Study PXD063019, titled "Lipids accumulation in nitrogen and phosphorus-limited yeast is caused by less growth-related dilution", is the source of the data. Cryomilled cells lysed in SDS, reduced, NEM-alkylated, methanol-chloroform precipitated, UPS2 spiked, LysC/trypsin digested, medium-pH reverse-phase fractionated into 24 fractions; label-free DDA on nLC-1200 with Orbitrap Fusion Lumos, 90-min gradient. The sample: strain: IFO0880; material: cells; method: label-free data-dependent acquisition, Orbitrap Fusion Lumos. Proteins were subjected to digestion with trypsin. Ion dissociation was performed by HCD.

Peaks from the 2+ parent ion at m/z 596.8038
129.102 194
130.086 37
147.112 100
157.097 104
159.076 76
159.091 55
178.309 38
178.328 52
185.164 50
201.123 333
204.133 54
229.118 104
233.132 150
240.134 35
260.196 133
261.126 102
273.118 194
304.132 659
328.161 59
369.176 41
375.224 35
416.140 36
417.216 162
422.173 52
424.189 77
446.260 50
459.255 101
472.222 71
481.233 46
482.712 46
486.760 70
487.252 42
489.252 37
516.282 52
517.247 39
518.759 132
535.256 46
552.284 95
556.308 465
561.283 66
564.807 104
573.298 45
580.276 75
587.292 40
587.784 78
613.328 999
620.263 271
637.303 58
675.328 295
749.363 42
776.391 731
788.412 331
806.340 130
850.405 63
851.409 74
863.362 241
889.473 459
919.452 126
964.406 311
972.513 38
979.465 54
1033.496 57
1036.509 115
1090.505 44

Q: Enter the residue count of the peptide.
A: Peptide length = 12 residues.

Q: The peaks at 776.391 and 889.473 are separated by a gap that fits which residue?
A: gap=113.082; residue=leucine or isoleucine (L/I); residue mass=113.084

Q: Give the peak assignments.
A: 147.112 -> y1, 204.133 -> y2, 459.255 -> y5, 556.308 -> y6, 613.328 -> y7, 776.391 -> y8, 889.473 -> y9, 1036.509 -> y10, 518.759 -> y10 2+, 157.097 -> b2, 304.132 -> b3, 417.216 -> b4, 580.276 -> b5, 637.303 -> b6, 130.086 -> y1-NH3, 972.513 -> y10-CH4SO, 486.760 -> y10-CH4SO 2+, 240.134 -> b3-CH4SO, 516.282 -> b5-CH4SO, 573.298 -> b6-CH4SO, 129.102 -> a2, 552.284 -> a5, 564.807 -> p-CH4SO 2+, 159.076 -> int(GT), 233.132 -> int(M[Oxidation]L-CO), 261.126 -> int(M[Oxidation]L), 424.189 -> int(M[Oxidation]LY)

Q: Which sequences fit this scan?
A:
- GVM[Oxidation]LYGPPGTGK (prob. 99%)
Probable second peptide in the scan: DITGWSENDR (2+), giving 229.118 -> b2, 620.263 -> y5, 806.340 -> y6, 863.362 -> y7, 964.406 -> y8